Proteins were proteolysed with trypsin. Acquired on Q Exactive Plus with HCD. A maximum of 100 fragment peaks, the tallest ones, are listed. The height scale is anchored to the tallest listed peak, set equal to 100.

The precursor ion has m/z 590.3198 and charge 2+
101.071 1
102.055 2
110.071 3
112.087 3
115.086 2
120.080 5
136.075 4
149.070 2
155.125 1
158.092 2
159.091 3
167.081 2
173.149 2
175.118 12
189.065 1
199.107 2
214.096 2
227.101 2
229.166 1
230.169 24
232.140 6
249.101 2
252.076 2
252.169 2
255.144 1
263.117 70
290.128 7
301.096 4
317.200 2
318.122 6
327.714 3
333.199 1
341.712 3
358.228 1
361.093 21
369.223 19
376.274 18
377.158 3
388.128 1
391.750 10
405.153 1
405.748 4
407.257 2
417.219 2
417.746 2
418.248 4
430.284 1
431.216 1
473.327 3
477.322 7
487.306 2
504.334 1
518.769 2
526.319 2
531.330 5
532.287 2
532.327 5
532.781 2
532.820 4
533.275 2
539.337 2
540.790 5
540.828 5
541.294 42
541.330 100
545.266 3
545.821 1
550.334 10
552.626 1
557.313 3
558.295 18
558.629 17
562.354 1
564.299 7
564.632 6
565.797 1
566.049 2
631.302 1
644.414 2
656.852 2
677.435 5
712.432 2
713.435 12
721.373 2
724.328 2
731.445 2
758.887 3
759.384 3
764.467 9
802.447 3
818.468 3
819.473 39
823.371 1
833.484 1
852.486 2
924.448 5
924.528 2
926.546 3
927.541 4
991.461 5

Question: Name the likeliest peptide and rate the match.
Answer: [TMT6plex]-STLLS[Phospho]PPR - 0.99

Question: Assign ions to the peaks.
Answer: 112.087 [immonium R-NH3], 158.092 [y1-NH3], 175.118 [y1], 230.169 [tag ion], 255.144 [y2-NH3], 317.200 [b1], 369.223 [y3], 418.248 [b2], 531.330 [b3], 541.330 [prec-H3PO4^2], 644.414 [b4], 713.435 [b5-H3PO4]